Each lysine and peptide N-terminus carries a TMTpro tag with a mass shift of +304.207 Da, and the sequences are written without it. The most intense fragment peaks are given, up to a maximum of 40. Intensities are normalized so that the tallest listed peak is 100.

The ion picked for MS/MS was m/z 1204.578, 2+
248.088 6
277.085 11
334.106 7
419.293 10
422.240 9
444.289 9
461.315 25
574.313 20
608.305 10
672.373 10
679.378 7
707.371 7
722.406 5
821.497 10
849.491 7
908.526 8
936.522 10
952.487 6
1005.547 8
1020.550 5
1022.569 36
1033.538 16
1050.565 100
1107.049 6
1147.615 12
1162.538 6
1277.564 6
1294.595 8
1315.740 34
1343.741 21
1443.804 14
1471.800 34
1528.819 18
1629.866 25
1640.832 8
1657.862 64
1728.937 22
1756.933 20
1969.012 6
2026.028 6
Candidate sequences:
#1 RPQYSNPPVQGEVM[Oxidation]EGADN [secure]
Cleavages seen: 12 of 18; Taxon: Mus musculus; Precursor neutral mass: 2407.141 Da
Assigned peaks: b6 = 1050.565, b12 = 1657.862, a6 = 1022.569, a9 = 1315.740, b10 = 1471.800, b1 = 461.315, a12 = 1629.866, a13 = 1728.937, b9 = 1343.741, b13 = 1756.933, b11 = 1528.819, b6-NH3 = 1033.538, a10 = 1443.804, b7 = 1147.615, internal-M[Oxidation]E = 277.085, internal-PPVQGE = 608.305, b9 2+ = 672.373, a4 = 821.497, b5 = 936.522, internal-PPVQ = 422.240, y13-CH4SO = 1294.595, b12-NH3 = 1640.832, a5 = 908.526, internal-M[Oxidation]EG = 334.106, b4 = 849.491, b16-CH4SO = 2026.028, b14 2+ = 952.487, y2 = 248.088, b15-CH4SO = 1969.012

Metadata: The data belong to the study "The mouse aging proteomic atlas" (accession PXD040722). The analysed material came from Mus musculus. The sample: strain: C57BL/6J; genotype: wild type; mixed in run: ages 6, 15, 24 and 30 months. Cleaved with trypsin. Mass spectrometer: Orbitrap Fusion Lumos.